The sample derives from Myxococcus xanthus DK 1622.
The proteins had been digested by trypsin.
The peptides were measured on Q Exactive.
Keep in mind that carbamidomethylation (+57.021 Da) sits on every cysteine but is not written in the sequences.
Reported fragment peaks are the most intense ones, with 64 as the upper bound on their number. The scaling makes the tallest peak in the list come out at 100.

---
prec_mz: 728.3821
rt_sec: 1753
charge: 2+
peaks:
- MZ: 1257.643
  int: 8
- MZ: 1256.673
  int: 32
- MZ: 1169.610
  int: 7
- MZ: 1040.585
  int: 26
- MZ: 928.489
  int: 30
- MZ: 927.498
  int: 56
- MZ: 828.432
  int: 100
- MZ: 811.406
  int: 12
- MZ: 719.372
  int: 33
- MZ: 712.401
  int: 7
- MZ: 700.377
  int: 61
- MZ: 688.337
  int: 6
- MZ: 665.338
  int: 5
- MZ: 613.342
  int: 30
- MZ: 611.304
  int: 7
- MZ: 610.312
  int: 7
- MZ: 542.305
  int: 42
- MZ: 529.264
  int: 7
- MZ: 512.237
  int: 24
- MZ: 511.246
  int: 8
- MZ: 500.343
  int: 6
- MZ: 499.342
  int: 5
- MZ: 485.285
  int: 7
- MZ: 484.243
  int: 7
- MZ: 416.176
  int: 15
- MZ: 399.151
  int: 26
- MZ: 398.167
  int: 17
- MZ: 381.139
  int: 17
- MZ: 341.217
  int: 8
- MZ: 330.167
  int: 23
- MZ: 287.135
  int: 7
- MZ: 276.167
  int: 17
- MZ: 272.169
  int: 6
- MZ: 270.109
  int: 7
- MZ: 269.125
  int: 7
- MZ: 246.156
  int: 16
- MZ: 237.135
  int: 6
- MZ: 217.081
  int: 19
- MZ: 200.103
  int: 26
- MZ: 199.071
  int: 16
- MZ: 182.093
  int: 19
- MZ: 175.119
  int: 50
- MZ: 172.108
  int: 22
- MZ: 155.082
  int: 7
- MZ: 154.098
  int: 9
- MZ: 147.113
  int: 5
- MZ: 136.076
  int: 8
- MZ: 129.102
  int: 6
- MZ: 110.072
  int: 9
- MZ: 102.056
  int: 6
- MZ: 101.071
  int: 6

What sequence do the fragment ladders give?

The precursor ion (m/z 728.3821, charge 2+) has a neutral mass of 1454.750 Da.

y ions: C-terminus first, starting mass water plus a proton (19.018):
y1 175.119: +156.101 = R
y2 246.156: +71.037 = A
y 485.285: +239.129 = an unread stretch
y 542.305: +57.020 = G
y 613.342: +71.037 = A
y 700.377: +87.035 = S
y 828.432: +128.055 = Q
y 927.498: +99.066 = V
y 1040.585: +113.087 = L/I
Delta mass, final y ion to intact peptide (MH+): 415.17 = an unread stretch

For the b series, read from the N-terminus and start from a proton (1.007):
b2 200.103: +199.096 = a gap that fits A + Q (order open)
b3 287.135: +87.032 = S
b4 416.176: +129.041 = E
b5 529.264: +113.088 = L/I

So far the sequence reads [gap 199.096]SELVQSAG[gap 239.129]AR, with masses in place of the unread parts. Mass does not tell L from I, so L stands for either.

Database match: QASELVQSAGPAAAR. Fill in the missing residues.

199.096 Da is QA, whose residues add up to 199.096.
239.129 Da is PAA, whose residues add up to 239.127.
Calculated mass 1454.748 Da; observed 1454.750 Da.

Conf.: near certain, 99%
Ion assignments:
y(1) +R 175.119
y(2) +A 246.156
y(5) +PAA 485.285
y(6) +G 542.305
y(7) +A 613.342
y(8) +S 700.377
y(9) +Q 828.432
y(10) +V 927.498
y(11) +L 1040.585
b(2) +QA 200.103
b(3) +S 287.135
b(4) +E 416.176
b(5) +L 529.264
y(9)-NH3 811.406
b(2)-H2O 182.093
b(3)-H2O 269.125
b(3)-NH3 270.109
b(4)-H2O 398.167
b(4)-NH3 399.151
b(5)-H2O 511.246
b(5)-NH3 512.237
b(6)-NH3 611.304
a(1) 101.071
a(2) 172.108
p-H2O(2+) 719.372
internal GP 155.082
internal SE-H2O 199.071
internal SE 217.081
internal SEL 330.167
internal LVQ 341.217
E immonium 102.056